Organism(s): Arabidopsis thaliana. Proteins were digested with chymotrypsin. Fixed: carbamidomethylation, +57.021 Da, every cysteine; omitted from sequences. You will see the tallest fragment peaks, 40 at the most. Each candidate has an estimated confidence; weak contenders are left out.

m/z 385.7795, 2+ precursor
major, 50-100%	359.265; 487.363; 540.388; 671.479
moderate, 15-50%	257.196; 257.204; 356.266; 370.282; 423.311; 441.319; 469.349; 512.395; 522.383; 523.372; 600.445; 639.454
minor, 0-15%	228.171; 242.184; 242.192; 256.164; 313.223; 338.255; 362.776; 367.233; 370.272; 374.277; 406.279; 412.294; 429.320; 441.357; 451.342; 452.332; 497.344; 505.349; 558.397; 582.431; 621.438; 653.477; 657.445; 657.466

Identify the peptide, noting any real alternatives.
VAIKKVL
Probability: 99%
Alternative assignments: none

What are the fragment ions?
mz,ion
228.171,KV internal
257.196,KK internal
313.223,AIK internal
356.266,KKV internal
359.265,y3
370.282,IKK internal
412.294,b4
441.319,AIKK internal
469.349,y4-H2O
487.363,y4
512.395,a5
522.383,b5-H2O
540.388,b5
600.445,y5
621.438,b6-H2O
639.454,b6
671.479,y6

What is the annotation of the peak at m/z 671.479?
m/z 671.479 corresponds to y6, i.e. the last 6 residues (AIKKVL), charge 1+.